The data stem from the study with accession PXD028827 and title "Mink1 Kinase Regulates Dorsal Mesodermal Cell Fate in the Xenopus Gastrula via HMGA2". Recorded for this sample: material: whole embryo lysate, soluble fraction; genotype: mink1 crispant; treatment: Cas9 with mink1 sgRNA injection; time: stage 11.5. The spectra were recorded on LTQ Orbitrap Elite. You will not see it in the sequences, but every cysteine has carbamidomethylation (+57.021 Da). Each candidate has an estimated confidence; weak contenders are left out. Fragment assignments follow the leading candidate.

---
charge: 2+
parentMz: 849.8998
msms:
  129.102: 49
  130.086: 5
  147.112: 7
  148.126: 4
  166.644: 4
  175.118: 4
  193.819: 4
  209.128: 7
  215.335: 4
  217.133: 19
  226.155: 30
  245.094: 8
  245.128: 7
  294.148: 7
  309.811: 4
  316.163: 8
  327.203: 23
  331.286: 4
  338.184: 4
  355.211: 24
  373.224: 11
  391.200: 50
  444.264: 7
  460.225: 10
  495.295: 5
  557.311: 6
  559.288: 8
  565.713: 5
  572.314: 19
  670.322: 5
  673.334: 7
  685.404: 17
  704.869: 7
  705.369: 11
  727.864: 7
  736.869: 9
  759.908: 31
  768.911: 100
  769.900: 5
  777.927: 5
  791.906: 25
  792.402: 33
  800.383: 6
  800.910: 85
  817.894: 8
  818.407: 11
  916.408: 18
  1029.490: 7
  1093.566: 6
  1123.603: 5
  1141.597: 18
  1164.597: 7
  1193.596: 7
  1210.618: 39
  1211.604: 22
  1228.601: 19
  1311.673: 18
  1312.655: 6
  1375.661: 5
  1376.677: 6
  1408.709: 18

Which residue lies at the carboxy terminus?
K = lysine.

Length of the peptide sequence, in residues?
It contains 14 residues.

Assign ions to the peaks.
y(1) = 147.112 | y(2) = 294.148 | y(3) = 391.200 | b(2) = 226.155 | b(3) = 373.224 | b(4) = 444.264 | b(5) = 572.314 | b(6) = 685.404 | b(10) = 1141.597 | y(1)-H2O = 129.102 | y(1)-NH3 = 130.086 | y(3)-CH4SO = 327.203 | y(4)-H3PO4 = 460.225 | y(5)-H3PO4 = 559.288 | y(6)-H3PO4 = 673.334 | y(8)-H3PO4 = 916.408 | y(9)-H3PO4 = 1029.490 | y(11)-H3PO4 = 1228.601 | y(12)-H3PO4 = 1375.661 | y(13)-H3PO4²⁺ = 736.869 | b(2)-NH3 = 209.128 | b(3)-H2O = 355.211 | b(11)-H3PO4 = 1210.618 | b(13)-H3PO4²⁺ = 727.864 | parent-H3PO4²⁺ = 800.910 | parent-CH4SO²⁺ = 817.894 | int PF-CO = 217.133 | int PM[Oxidation] = 245.094 | int PF = 245.128 | int PFA = 316.163 | int PFAQL = 557.311 | parent-CH4SO²⁺+i = 818.407 | b(11)-H3PO4+i = 1211.604 | y(12)-H3PO4+i = 1376.677

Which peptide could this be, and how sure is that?
- KPFAQLNENVS[Phospho]PM[Oxidation]K 99%

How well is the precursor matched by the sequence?
m/z calculated: 849.8997. Resulting error: +0.1 ppm.

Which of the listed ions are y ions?
y1, y2 and y3.

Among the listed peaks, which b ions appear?
b2, b3, b4, b5, b6 and b10.

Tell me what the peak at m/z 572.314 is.
The ion observed at m/z 572.314 is b(5). It represents the first 5 residues (KPFAQ), charge 1+.